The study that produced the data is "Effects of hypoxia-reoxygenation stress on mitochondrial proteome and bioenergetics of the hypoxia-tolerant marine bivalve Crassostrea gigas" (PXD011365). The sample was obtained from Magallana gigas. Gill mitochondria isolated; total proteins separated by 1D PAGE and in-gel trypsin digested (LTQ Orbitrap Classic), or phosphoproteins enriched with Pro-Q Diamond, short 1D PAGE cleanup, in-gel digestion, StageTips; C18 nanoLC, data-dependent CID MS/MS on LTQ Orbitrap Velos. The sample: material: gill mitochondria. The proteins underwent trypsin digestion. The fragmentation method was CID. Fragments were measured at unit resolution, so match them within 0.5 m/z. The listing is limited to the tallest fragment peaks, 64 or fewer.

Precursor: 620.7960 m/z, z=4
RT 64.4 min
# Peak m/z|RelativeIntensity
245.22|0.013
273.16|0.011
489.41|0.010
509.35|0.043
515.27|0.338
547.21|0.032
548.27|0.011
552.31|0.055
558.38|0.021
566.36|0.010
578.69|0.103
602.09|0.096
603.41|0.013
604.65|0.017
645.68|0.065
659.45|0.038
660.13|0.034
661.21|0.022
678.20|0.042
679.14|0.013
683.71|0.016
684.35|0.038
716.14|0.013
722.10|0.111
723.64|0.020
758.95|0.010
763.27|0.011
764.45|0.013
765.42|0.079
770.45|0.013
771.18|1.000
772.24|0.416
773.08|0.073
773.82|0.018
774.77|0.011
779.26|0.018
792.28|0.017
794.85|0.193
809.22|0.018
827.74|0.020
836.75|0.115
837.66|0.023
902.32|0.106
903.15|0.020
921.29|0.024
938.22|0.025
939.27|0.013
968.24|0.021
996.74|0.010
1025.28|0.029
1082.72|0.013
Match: VAFNDMMEPQWERIEDVKDK
Posterior probability: 99%
Molecular formula: C108H166N28O35S2
Calculated monoisotopic mass: 2479.1512 Da
Precursor mass error: +1.5 ppm
Share of listed intensity explained: 35%
Bonds covered: 9 of 19
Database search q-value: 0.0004
Fragment annotation: y10++ 659.45, y11++ 723.64, y12+++ 515.27, y13++ 836.75, y14++ 902.32, y14+++ 602.09, y16++ 1025.28, y17+++ 722.10, y19+++ 794.85, b5 547.21, b6 678.20, b8 938.22, b6-H2O 660.13, b8-NH3 921.29, b5 isotope 548.27, b6 isotope 679.14, b8 isotope 939.27